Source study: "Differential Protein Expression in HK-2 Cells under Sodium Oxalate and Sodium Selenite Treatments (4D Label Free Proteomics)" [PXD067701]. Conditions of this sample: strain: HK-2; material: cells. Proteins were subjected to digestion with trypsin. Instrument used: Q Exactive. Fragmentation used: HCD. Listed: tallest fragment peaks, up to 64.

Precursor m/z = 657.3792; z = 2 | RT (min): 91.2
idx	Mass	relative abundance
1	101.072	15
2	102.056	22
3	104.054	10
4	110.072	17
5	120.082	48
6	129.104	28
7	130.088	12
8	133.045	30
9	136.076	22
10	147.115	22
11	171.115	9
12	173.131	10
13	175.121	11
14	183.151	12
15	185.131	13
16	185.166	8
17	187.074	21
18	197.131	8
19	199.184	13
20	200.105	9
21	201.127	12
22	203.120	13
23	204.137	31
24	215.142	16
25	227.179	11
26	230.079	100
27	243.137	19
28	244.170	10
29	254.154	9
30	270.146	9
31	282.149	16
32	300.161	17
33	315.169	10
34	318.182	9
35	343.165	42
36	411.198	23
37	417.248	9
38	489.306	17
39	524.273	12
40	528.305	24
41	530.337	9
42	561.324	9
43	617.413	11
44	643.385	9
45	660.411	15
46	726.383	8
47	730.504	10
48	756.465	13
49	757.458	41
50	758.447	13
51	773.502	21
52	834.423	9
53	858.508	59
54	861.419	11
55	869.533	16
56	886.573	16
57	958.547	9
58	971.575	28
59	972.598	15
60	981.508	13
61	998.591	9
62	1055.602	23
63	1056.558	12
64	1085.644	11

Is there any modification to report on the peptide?
No modification to report.

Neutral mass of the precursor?
Taking the proton mass 1.00728 off the m/z and then multiplying by 2 gives 1312.744 Da.

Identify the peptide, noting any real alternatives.
DNLITPVVDSLK
ID confidence: confident, 99%
Alternatives: none close

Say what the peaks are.
129.104 (y1-H2O), 130.088 (y1-NH3), 147.115 (y1), 230.079 (b2), 315.169 (a3), 343.165 (b3), 561.324 (y5), 643.385 (y6-NH3), 660.411 (y6), 757.458 (y7), 858.508 (y8), 971.575 (y9)

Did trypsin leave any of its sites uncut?
No, none.

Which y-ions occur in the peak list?
y1, y5, y6, y7, y8 and y9.

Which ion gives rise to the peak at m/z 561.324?
The peak at m/z 561.324 is y5: the last 5 residues (VDSLK), charge 1+.

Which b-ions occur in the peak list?
b2 and b3.